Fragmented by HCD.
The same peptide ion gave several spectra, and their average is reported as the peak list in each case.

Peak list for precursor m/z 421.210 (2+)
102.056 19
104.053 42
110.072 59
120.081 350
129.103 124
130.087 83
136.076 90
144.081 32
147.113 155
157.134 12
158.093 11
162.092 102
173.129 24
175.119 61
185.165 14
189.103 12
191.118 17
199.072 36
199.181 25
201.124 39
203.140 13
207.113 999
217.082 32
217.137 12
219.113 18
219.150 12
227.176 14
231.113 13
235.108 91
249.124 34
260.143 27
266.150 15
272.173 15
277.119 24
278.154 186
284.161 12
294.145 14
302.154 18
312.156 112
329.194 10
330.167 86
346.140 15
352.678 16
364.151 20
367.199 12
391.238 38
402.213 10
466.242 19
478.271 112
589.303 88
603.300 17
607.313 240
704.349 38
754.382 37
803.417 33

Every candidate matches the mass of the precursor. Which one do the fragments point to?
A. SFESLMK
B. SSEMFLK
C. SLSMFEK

A, namely SFESLMK.

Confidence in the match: very high, 99%
Fragment assignments: 102.056 = immonium E, 104.053 = immonium M, 120.081 = immonium F, 129.103 = y1-H2O, 130.087 = y1-NH3, 147.113 = y1, 173.129 = internal SL-CO, 199.072 = internal ES-H2O, 201.124 = internal SL, 207.113 = a2, 217.082 = internal ES, 235.108 = b2, 249.124 = internal FE-CO, 260.143 = y2-H2O, 277.119 = internal FE, 278.154 = y2, 312.156 = internal ESL-H2O, 330.167 = internal ESL, 346.140 = b3-H2O, 364.151 = b3, 391.238 = y3, 478.271 = y4, 589.303 = y5-H2O, 607.313 = y5, 754.382 = y6